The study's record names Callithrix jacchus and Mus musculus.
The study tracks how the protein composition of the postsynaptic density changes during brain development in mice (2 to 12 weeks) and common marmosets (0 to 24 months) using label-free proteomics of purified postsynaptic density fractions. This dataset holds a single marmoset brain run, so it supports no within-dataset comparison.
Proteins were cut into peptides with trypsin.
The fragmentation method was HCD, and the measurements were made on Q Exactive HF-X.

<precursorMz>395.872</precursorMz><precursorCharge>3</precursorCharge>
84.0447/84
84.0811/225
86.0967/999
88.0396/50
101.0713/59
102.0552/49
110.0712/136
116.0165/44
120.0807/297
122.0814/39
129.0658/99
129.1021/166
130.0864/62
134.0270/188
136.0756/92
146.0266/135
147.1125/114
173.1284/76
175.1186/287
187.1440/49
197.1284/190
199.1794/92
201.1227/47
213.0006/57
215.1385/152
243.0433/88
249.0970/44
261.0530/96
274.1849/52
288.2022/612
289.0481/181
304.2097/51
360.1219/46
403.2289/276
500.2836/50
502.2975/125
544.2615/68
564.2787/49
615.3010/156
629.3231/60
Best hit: EIAGSIATHMR
Match probability: 0.90
Modifications: none
Formula: C49H84N16O16S
Calculated mass: 1184.5972 Da
Explained intensity: 34%
Cleavages seen: 3 of 10
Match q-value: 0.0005
From protein: Synthesis of cytochrome C oxidase 1 (SCO1, A0A8J8Y5X2)
Residues: 328-338
Peak assignments: 84.0447 (immonium E-H2O), 86.0967 (immonium L/I), 102.0552 (a1), 110.0712 (immonium H), 175.1186 (y1), 215.1385 (a2), 544.2615 (y4), 615.3010 (y5)